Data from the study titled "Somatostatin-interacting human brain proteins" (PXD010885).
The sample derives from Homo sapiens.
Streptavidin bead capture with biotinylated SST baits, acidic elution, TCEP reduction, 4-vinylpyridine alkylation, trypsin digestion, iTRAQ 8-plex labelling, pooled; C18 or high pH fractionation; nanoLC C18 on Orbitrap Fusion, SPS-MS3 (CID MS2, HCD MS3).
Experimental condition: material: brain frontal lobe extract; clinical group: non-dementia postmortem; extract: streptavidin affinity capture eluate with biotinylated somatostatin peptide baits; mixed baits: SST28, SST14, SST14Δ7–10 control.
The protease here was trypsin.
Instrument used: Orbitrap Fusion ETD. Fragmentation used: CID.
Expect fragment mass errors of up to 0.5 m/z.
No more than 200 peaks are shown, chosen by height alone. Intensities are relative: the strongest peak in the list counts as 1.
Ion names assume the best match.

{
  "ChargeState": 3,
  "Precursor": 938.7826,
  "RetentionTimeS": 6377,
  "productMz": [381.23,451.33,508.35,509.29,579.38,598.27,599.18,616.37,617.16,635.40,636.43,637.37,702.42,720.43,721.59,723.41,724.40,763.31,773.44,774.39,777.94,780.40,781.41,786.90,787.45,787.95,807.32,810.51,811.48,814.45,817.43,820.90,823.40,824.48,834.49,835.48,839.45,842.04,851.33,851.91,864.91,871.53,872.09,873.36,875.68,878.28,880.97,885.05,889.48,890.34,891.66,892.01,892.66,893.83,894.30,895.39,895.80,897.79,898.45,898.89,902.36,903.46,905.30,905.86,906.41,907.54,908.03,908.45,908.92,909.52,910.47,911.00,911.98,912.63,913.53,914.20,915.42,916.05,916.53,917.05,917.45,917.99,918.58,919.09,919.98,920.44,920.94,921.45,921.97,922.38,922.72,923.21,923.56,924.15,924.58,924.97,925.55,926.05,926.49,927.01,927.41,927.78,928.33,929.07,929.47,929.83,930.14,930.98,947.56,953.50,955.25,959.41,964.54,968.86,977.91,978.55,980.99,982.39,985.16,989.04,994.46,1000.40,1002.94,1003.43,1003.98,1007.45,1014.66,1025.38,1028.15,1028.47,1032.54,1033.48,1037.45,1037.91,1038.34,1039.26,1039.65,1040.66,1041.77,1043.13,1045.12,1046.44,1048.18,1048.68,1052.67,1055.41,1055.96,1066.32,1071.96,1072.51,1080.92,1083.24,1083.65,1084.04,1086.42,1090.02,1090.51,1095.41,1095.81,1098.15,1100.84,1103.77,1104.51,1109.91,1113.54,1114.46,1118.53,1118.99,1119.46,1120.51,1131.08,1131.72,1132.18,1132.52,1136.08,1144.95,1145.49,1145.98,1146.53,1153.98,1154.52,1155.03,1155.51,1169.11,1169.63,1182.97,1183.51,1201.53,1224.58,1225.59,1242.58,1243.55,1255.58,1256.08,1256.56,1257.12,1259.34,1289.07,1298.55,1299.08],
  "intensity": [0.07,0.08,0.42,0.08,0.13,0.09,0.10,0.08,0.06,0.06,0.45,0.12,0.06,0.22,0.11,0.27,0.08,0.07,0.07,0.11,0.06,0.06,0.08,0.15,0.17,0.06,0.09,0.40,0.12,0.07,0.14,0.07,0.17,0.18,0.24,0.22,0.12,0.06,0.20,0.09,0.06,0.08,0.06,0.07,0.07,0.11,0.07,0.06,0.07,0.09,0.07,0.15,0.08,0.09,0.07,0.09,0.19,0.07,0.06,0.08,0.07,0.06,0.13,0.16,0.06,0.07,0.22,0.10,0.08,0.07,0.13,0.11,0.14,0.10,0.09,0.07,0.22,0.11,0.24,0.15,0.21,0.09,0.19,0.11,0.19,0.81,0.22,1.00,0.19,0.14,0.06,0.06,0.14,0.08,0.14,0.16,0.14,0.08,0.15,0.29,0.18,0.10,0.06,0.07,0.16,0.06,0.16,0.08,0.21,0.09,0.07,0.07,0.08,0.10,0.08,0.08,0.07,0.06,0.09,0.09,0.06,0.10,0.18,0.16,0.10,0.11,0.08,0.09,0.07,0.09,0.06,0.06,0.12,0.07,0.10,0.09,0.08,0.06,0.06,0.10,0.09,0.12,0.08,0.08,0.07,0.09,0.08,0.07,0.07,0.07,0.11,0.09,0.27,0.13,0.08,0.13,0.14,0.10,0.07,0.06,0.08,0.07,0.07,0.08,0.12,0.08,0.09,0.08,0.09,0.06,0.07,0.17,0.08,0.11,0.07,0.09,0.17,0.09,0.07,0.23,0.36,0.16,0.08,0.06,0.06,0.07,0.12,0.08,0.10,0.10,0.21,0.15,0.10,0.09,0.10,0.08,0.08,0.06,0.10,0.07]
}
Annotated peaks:
* 451.33 = y(1) +K(+304.21)
* 508.35 = y(2) +G
* 579.38 = y(3) +A
* 636.43 = y(4) +G
* 723.41 = y(5) +S
* 810.51 = y(6) +S
* 1201.53 = y(9) +DFE
* 786.90 = y(13)^2
* 908.03 = y(15)^2 +LE
* 964.54 = y(16)^2 +L
* 773.44 = b(6)
* 1000.40 = b(8) +NL
* 1113.54 = b(9) +L
* 1242.58 = b(10) +E
* 864.91 = b(15)^2
* 1002.94 = b(17)^2 +FE
* 1046.44 = b(18)^2 +S
* 1118.53 = b(20)^2 +SG
* 1153.98 = b(21)^2 +A
* 1224.58 = b(10)-H2O
* 1090.02 = b(19)^2 or y(18)^2
* 509.29 = y(2) M+1
* 637.37 = y(4) M+1
* 724.40 = y(5) M+1
* 811.48 = y(6) M+1
* 1114.46 = b(9) M+1
* 1243.55 = b(10) M+1
Best candidate: EIETYHNLLEGGQEDFESSGAGK(+304.21)
Posterior probability: 0.90
Modified residues: an iTRAQ 8-plex tag on K23
Molecular formula: C114[13C]7H184N31[15N]O45
Theoretical neutral mass: 2813.3299 Da
Precursor error: -1.4 ppm
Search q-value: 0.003
Observed mass: 2813.326 Da
Stretches of unproven order: E1-H6, G11-E14, F16-E17